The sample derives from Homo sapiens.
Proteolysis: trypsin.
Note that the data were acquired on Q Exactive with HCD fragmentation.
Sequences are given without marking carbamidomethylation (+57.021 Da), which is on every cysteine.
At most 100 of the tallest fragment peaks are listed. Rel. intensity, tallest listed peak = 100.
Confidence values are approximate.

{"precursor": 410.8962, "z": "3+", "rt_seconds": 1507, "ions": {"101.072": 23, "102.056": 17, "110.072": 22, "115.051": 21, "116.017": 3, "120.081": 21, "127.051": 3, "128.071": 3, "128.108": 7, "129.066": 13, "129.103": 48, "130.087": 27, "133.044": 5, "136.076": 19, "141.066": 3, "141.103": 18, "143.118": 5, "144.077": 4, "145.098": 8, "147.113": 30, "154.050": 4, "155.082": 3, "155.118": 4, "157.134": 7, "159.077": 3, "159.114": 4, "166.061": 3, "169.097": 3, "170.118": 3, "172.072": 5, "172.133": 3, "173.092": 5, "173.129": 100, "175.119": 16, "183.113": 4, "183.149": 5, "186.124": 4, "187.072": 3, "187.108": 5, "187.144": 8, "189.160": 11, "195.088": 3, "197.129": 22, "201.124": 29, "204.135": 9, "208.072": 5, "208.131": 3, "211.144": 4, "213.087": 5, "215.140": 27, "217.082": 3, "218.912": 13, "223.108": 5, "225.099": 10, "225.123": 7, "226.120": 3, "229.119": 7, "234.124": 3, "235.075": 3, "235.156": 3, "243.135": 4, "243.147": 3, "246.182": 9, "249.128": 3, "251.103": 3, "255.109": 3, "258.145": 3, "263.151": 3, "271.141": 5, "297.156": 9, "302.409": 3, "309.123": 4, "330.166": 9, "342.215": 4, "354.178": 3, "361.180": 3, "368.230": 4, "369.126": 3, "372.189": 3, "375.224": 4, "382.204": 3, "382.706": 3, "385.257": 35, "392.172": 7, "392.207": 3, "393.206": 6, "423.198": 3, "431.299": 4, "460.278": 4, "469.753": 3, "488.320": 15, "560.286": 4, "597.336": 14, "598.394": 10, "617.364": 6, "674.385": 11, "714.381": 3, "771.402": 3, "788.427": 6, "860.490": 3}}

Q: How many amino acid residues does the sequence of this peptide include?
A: 10 residues.

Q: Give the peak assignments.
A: 147.11 (y1 +K), 246.18 (y2 +V), 488.32 (y3 +K[GG]), 617.36 (y4 +E), 674.39 (y5 +G), 788.43 (y6 +N), 201.12 (b2 +TV), 330.17 (b3 +E), 129.10 (y1-H2O), 130.09 (y1-NH3), 771.40 (y6-NH3), 183.11 (b2-H2O), 173.13 (a2), 102.06 (E immonium)

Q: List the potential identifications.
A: TVEINGEK[GG]VK
Confidence in the match: 99%
Alternative assignments: nothing close

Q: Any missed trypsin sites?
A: There are none.